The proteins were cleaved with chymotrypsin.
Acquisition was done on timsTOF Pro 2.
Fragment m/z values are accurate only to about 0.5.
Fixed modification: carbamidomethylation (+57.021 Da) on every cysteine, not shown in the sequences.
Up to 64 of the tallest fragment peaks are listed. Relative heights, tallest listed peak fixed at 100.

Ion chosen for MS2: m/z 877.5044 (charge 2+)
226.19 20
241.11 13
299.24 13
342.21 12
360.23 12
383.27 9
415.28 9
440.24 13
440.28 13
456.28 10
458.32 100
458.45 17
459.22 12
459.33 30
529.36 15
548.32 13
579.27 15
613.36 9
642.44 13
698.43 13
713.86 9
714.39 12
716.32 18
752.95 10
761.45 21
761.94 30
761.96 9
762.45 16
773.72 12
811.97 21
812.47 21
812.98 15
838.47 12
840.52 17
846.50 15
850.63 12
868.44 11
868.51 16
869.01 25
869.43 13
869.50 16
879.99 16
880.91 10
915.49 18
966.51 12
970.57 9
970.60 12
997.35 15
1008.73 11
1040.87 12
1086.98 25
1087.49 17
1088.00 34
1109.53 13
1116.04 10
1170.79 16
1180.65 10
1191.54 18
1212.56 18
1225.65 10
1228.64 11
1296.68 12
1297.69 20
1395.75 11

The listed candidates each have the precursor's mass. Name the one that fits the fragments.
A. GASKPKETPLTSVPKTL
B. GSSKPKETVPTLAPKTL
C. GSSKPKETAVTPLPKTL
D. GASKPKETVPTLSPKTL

B = GSSKPKETVPTLAPKTL. A count of matched b and y ions gives 6 for A, 14 for B, 11 for C and 7 for D.

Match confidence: 99%
Identified fragments: y4 at 458.32, y5 at 529.36, y6 at 642.44, y8 at 840.52, y10 at 1040.87, y12 at 1297.69, y14++ at 761.94, b4 at 360.23, b7 at 714.39, b12 at 1225.65, b13 at 1296.68, b4-H2O at 342.21, b5-NH3 at 440.24, parent-H2O++ at 868.51